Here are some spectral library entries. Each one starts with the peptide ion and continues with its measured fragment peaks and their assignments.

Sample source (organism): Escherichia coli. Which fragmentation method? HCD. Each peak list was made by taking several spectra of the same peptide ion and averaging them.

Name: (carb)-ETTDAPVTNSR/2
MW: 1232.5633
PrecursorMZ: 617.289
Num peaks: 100
102.0553 10 E immonium
110.0719 4
120.0814 1
129.1026 10
130.0865 7
136.0620 2
136.0755 8
145.0608 9 a1
147.1132 8
157.0974 4
157.1334 11
158.0924 2 y1-NH3
159.0771 2
161.0928 2
169.1341 1
173.0557 26 b1
175.1073 6
175.1201 14 y1
185.0922 7
185.1288 2
199.1805 83
199.1990 2
200.1399 3
201.0874 2
203.1033 6
213.0865 2
217.0814 2
227.1748 17
228.1351 2
235.1445 7
239.1137 2
256.0922 11 b2-H2O
260.1983 5
262.1516 2 y2
263.1402 5
268.1289 2
274.1038 9 b2
282.1098 2
299.1736 2
300.1202 7 TTD-H2O internal
300.1729 2
301.1743 5
312.1623 4
318.1297 9 TTD internal
321.1566 1
331.6990 6
334.1780 1
337.1851 13 y6++
338.1823 87
338.2238 2
339.1318 4
348.1568 2
353.7076 2
357.1389 8 b3-H2O
368.7076 2
371.1590 2
371.2102 2
373.2094 1
376.1943 2 y3
387.1308 2
389.1701 2 TTDA internal
393.1411 5
411.1522 3
429.1625 2
454.1563 2
472.1679 11 b4-H2O
477.2413 11 y4
510.2306 100
513.2534 4
522.3280 12
531.2548 5
553.3083 10
573.3553 6
574.0425 1
574.3576 26
576.3052 7 y5
599.3439 3
600.3389 12
603.3378 5
614.2924 2
623.3098 33
655.3506 2 y6-H2O
656.3351 3 y6-NH3
673.2416 1
673.3624 83 y6
673.4774 2
683.3843 2
684.3801 8
685.3957 2
716.4266 2
724.4285 1
744.4001 38 y7
800.4144 5
859.4259 22 y8
898.7979 1
960.4783 8 y9
969.5323 1
1050.4330 3
1061.5143 9 y10
1062.5452 2
Probability: 99%

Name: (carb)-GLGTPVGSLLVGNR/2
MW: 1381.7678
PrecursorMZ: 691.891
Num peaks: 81
101.0713 2
104.0530 3
110.0717 4
112.3931 3
112.4020 4
113.0711 3
115.0867 2
120.0810 15
129.1021 6 VG-CO internal
130.0862 1
131.0817 3 GT-CO internal
136.0757 3
143.0813 1
143.1179 5 LG-CO internal
147.1127 4
157.0975 1 VG internal
159.0765 11 GT internal
169.0970 2
169.1336 17 PV-CO internal
171.1131 6 LG internal
173.0922 1
175.1193 8 y1
181.0974 2
183.1491 2
185.1288 2
185.1643 1 LV-CO internal
186.1233 6 a2
197.1285 8 PV internal
199.1803 2
200.1395 1
201.1233 3 SL internal
211.1444 3
213.1596 2 LV internal
214.1185 26 b2
215.1024 2
215.1391 2
226.1553 1
228.1341 4
238.1187 3
244.1646 4
254.1496 5 PVG internal
271.1399 43 b3
272.1628 4 LGT internal
280.1661 1
283.1759 2
311.1728 3
323.1713 2
326.1820 9
329.1835 4
341.1818 3 PVGS internal
344.1924 7 a4
346.1833 16 y3
354.1768 6 b4-H2O
355.1611 3
372.1881 13 b4
423.2359 1
436.2578 2
445.2522 12 y4
451.2287 4 b5-H2O
501.2777 2
506.3007 21 y10++
507.2962 1
547.8184 5 y11-H2O++
550.2994 2 b6-H2O
556.8256 1 y11++
558.3365 10 y5
567.3465 3 PVGSLL internal
576.3309 12 y12-H2O++
671.4226 6 y6
673.8789 1
674.3794 2
682.8876 2 p-H2O++
758.4494 7 y7
815.4730 48 y8
914.5403 14 y9
993.5858 2 y10-H2O
994.5737 4 y10-NH3
1011.5942 100 y10
1112.6407 3 y11
1151.6450 2 y12-H2O
1169.6606 4 y12
Probability: 99%

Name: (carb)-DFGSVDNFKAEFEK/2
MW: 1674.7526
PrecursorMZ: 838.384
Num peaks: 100
101.0710 5
102.0554 8 E immonium
110.0714 14
120.0809 100 F immonium
129.1022 40 y1-H2O
130.0864 24 y1-NH3
136.0756 14
143.1180 11
147.1127 37 y1
159.0396 5 b1
159.0764 4
159.1123 7
169.0974 5
169.1332 6
171.1126 8
173.1286 8
175.0866 15
175.1189 20
183.1489 18
185.1642 5
187.1437 8
197.1282 5
199.1802 7
200.1392 5 KA internal
201.0862 5 AE internal
201.1232 5
205.0979 8 FG internal
211.1438 7
215.1383 4
226.1182 6
230.0761 4 DN internal
232.1401 12
235.1071 17
240.1344 9
244.1646 13
246.1232 5
249.1221 6
258.1449 16 y2-H2O
263.1021 11
274.1186 16 FGS-H2O internal
276.1532 11 y2
288.2013 5
292.1293 10 FGS internal
306.1080 24 b2
359.1542 4 GSVD internal
363.1299 23 b3
389.1455 7
407.1553 4
413.2164 12
414.1397 6
422.1650 5 a4
423.2243 23 y3
432.1512 23 b4-H2O
450.1599 5 b4
484.2527 5
488.2155 6
506.2249 5
531.2158 4 b5-H2O
537.7578 5
552.2682 11 y4
564.2715 9 y9++
605.2924 8 y5-H2O
613.8057 12 y10++
620.2672 6
623.3038 29 y5
648.3143 5 y11-H2O++
657.3242 16 y11++
685.8322 21 y12++
705.3254 9
750.8540 6 y13-NH3++
751.3986 19 y6
752.3784 5
759.3663 25 y13++
762.3541 14
783.3737 7
816.8727 12
829.8726 7 p-NH3++
852.3886 5
875.4368 7
898.4716 10 y7
948.4329 5
962.4794 13
963.4603 5
995.4784 5 y8-NH3
1012.5032 20 y8
1074.5116 8
1091.5142 11
1095.5065 5
1109.5168 6 y9-H2O
1110.5151 11 y9-NH3
1127.5360 39 y9
1192.5620 9
1209.5808 5 y10-NH3
1210.5388 4
1226.5992 17 y10
1263.5907 8
1313.6345 8 y11
1370.6667 14 y12
1371.6461 6
1465.6556 6
Probability: 99%